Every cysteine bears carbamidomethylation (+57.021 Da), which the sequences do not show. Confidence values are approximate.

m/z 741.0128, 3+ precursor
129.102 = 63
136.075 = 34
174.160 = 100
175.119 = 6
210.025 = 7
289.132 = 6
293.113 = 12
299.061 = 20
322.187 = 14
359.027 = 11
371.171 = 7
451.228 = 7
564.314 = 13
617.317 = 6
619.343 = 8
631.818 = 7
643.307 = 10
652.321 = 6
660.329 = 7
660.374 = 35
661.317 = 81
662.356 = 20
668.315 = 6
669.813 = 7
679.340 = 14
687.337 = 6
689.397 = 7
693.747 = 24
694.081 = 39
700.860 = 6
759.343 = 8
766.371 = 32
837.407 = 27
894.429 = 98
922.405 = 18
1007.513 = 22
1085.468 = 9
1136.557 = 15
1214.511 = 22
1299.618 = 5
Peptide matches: {"KCPSAQSYYELGASDLEFR": "almost certain, 99%"}
Modified residues: only the fixed ones; Elemental formula: C97H145N25O33S; Calculated mass: 2220.0157 Da; Precursor mass error: +0.4 ppm; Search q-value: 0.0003; Organism: Candida albicans; Neutral mass: 2220.017 Da; Order not shown by the fragments: K1-C2, P3-S7
Ions assigned: y1 = 175.119, y2 = 322.187, y3 = 451.228, y4 = 564.314, y5 = 679.340, y6 = 766.371, y7 = 837.407, y8 = 894.429, y9 = 1007.513, y10 = 1136.557, y11 = 1299.618, b2 = 289.132, b7 = 759.343, b8 = 922.405, b9 = 1085.468, b10 = 1214.511, b7-H2O++ = 371.171, int YE = 293.113, Y immonium = 136.075

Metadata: Species of origin: Candida albicans. Proteomic identification of proteins carried by extracellular vesicles isolated from 48-h biofilms of Candida albicans, used to study the vesicles' roles in caspofungin tolerance, biofilm detachment and proteolytic activity. The deposited run covers vesicles from strain SC5314. Sample details: strain: SC5314; material: biofilm-derived extracellular vesicles; medium: RPMI 1640 with HEPES; time: 48 h biofilm growth. Cleavage enzyme: trypsin. The instrument used was Q Exactive HF.